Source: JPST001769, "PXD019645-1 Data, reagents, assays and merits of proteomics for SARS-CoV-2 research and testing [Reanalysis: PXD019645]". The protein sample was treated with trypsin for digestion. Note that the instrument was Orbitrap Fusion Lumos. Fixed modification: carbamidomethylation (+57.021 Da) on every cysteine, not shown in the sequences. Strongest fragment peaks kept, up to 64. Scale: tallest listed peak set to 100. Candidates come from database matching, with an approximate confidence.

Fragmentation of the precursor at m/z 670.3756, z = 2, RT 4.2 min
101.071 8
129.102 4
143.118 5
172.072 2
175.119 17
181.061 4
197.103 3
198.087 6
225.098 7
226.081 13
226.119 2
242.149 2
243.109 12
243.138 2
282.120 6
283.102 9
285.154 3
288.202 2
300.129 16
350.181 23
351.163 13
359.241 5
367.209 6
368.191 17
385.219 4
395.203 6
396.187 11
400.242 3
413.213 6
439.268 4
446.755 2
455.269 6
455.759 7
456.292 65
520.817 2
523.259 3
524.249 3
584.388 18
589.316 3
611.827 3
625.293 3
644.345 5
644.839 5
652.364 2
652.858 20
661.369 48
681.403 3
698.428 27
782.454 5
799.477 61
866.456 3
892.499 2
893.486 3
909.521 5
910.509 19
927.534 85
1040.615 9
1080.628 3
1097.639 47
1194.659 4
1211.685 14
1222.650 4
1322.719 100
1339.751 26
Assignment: QNGIQTNKPALR (prob. 0.99)
PTMs: none
Precursor error: -0.1 ppm
Explained intensity: 68%
Backbone bonds with an ion: 11 of 11
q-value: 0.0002
Fragment ions:
175.119  y1
288.202  y2
359.241  y3
456.292  y4
584.388  y5
698.428  y6
799.477  y7
400.242  y7^2
927.534  y8
1040.615  y9
520.817  y9^2
1097.639  y10
1211.685  y11
243.109  b2
300.129  b3
413.213  b4
439.268  y4-NH3
681.403  y6-NH3
782.454  y7-NH3
909.521  y8-H2O
910.509  y8-NH3
455.269  y8-H2O^2
455.759  y8-NH3^2
1194.659  y11-NH3
225.098  b2-H2O
226.081  b2-NH3
282.120  b3-H2O
283.102  b3-NH3
395.203  b4-H2O
396.187  b4-NH3
523.259  b5-H2O
524.249  b5-NH3
625.293  b6-NH3
101.071  a1
385.219  a4
661.369  precursor-H2O^2
172.072  int. NG
242.149  int. IQ
285.154  int. NGI